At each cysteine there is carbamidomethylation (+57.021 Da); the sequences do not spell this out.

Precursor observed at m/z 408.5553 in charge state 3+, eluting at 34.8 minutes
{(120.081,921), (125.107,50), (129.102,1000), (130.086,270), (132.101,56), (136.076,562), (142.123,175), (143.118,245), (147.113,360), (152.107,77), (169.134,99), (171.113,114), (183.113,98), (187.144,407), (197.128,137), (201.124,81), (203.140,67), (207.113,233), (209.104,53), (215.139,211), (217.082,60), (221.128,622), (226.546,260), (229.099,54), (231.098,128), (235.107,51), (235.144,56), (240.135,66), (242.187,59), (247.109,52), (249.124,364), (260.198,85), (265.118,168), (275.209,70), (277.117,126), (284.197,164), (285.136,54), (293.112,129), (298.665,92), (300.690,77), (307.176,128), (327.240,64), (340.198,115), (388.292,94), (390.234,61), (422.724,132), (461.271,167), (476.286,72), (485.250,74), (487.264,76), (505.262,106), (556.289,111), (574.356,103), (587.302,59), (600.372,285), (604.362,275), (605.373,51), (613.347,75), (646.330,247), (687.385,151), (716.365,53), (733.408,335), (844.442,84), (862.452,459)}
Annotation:
ion	m/z
y1	147.11
y2	260.20
y3	388.29
y5	604.36
y6	733.41
y7	862.45
y8++	505.26
b2	215.14
y1-H2O	129.10
y1-NH3	130.09
y2-H2O	242.19
y7-H2O	844.44
y7-H2O++	422.72
b2-H2O	197.13
a2	187.14
immonium F	120.08
ID: LTFEESEKLK
Reliability: confident
PTMs: none | Theoretical neutral mass: 1222.6445 Da | Mass error: -0.4 ppm | Bond coverage: 7 of 9 | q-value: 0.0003 | Protein's organism: Fervidobacterium pennivorans

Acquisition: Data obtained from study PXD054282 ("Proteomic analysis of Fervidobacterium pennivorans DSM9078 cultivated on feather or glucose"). The sample analysed here came from Fervidobacterium pennivorans DSM 9078. Sample conditions: strain: DSM 9078; genome: CP003260. Digestion protease: trypsin. Acquired on Orbitrap Exploris 480.